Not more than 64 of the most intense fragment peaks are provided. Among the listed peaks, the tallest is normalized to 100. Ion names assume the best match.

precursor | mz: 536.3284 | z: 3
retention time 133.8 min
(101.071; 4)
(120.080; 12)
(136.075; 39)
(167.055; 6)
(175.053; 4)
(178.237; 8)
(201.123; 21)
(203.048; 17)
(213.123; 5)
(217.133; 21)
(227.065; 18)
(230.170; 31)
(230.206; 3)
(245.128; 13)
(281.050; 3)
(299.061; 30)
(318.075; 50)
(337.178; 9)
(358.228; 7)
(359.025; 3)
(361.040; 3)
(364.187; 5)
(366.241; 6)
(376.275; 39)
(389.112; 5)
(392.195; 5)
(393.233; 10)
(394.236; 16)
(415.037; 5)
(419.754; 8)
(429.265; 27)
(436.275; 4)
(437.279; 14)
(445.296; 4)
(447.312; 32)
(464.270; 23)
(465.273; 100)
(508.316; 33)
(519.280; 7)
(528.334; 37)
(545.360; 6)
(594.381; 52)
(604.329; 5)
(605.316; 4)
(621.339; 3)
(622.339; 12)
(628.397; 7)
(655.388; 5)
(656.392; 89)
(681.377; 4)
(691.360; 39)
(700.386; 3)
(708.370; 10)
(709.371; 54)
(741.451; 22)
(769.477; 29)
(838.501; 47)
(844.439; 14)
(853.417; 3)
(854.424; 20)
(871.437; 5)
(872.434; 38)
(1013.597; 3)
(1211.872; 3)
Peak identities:
101.07,imm Q
120.08,imm F
230.17,cleaved tag
358.23,b1
376.28,y1
392.20,PFF internal
419.75,y5²⁺
429.27,b2
447.31,y2
528.33,b3
594.38,y3
628.40,a4
656.39,b4
741.45,y4
769.48,b5
838.50,y5
1013.60,b7
Rank 1: [+229.1629]-QAVQIPFFAK[+229.1629]
Assignment confidence: 0.99
Molecular formula: C72[13C]8H125N15[15N]2O17 | Explained intensity: 39% | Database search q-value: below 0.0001 | Protein: Dihydropyrimidine dehydrogenase [NADP(+)] (DPYD, A0ABI7YEE6) | Residues: 700-709 | Measured neutral mass: 1605.963 Da | Order not fixed by the main ion series: none

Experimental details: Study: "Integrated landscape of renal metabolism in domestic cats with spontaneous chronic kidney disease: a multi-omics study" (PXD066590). Source organism: Felis catus. Sample conditions: material: kidney medulla. For digestion, trypsin was used. Instrument | Orbitrap Fusion Lumos.